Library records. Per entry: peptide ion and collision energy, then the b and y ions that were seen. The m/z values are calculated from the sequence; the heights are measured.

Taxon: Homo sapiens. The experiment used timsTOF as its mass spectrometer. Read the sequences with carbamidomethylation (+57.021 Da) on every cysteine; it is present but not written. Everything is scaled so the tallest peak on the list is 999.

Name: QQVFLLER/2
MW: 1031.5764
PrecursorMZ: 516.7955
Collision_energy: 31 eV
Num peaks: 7
304.1616 521 y(2)
417.2456 351 y(3)
503.2613 49 b(4)
530.3297 626 y(4)
677.3981 999 y(5)
776.4665 620 y(6)
904.5251 247 y(7)

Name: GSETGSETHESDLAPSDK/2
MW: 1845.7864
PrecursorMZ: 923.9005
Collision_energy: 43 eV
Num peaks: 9
446.2245 999 y(4)
517.2617 420 y(5)
630.3457 588 y(6)
648.2471 621 b(7)
749.2948 185 b(8)
832.4047 252 y(8)
886.3537 260 b(9)
1098.5062 344 y(10)
1401.5764 596 b(14)

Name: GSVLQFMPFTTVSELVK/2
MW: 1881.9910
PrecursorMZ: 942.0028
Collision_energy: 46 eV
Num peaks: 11
357.2133 797 b(4)
485.2718 686 b(5)
575.3399 999 y(5)
632.3402 484 b(6)
763.3807 858 b(7)
775.4560 323 y(7)
876.5037 504 y(8)
1007.5019 504 b(9)
1120.6249 575 y(10)
1251.6653 242 y(11)
1398.7338 626 y(12)

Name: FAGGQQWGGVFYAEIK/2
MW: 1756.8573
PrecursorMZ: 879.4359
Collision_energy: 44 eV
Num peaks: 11
389.2395 503 y(3)
461.2143 798 b(5)
589.2729 481 b(6)
623.3399 230 y(5)
770.4083 374 y(6)
775.3522 568 b(7)
926.4982 999 y(8)
983.5197 410 y(9)
988.4636 288 b(10)
1169.5990 460 y(10)
1297.6576 216 y(11)